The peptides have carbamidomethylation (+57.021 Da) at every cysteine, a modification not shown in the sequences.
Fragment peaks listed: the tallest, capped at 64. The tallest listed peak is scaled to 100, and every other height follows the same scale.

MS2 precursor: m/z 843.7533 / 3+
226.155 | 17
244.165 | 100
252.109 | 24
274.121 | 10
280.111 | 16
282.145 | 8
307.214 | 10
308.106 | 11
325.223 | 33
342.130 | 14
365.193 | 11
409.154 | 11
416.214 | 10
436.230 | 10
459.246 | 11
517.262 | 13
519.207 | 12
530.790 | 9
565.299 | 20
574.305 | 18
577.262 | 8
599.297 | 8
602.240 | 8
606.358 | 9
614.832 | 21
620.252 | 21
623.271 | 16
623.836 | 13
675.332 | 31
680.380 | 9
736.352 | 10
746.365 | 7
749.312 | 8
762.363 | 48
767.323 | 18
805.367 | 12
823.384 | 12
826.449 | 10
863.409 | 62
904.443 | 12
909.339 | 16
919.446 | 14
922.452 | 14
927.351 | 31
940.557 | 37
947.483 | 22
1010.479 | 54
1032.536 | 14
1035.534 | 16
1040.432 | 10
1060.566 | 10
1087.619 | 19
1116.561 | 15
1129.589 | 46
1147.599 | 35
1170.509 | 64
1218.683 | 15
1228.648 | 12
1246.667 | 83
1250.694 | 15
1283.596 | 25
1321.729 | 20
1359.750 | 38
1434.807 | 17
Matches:
#1 KPVPPSPEDLSVICFTSGTTGDPK (0.99)
Modified residues: only the fixed ones
Chemical formula: C111H177N27O38S
Theoretical neutral mass: 2528.2469 Da
Precursor mass error: -3.5 ppm
Explained intensity: 66%
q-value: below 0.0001
Protein: Long-chain-fatty-acid--CoA ligase 5 (ACSL5, Q9ULC5)
Precursor neutral mass: 2528.238 Da
Labelled peaks: 244.165 = y2 +PK | 416.214 = y4 +GD | 517.262 = y5 +T | 675.332 = y7 +GT | 762.363 = y8 +S | 863.409 = y9 +T | 1010.479 = y10 +F | 1170.509 = y11 +C | 1283.596 = y12 +I | 226.155 = b2 +KP | 325.223 = b3 +V | 606.358 = b6 +PPS | 947.483 = b9 +PED | 1060.566 = b10 +L | 530.790 = b10++ | 1147.599 = b11 +S | 574.305 = b11++ | 1246.667 = b12 +V | 623.836 = b12++ | 1359.750 = b13 +I | 680.380 = b13++ | 307.214 = b3-H2O | 1129.589 = b11-H2O | 565.299 = b11-H2O++ | 1228.648 = b12-H2O | 614.832 = b12-H2O++ | 274.121 = int IC | 280.111 = int CF-CO | 282.145 = int PPS | 308.106 = int CF | 342.130 = int PED | 409.154 = int CFT | 623.271 = int PPSPED
Probably co-isolated: HNIAYFPQIVSVAAR/2 at m/z 843.46, with 252.109 = b2 | 365.193 = b3 | 436.230 = b4 | 599.297 = b5 | 746.365 = b6 | 940.557 = y9 | 1087.619 = y10 | 1250.694 = y11 | 1321.729 = y12 | 1434.807 = y13

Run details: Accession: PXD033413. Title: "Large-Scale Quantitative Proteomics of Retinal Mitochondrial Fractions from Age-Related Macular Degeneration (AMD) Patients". Sample species: Homo sapiens. The sample: material: retinal pigment epithelium, organelle-enriched fraction; clinical group: early AMD (Minnesota Grading System stage 2). Peptides were produced with trypsin as the protease. Measured on Orbitrap Fusion Lumos.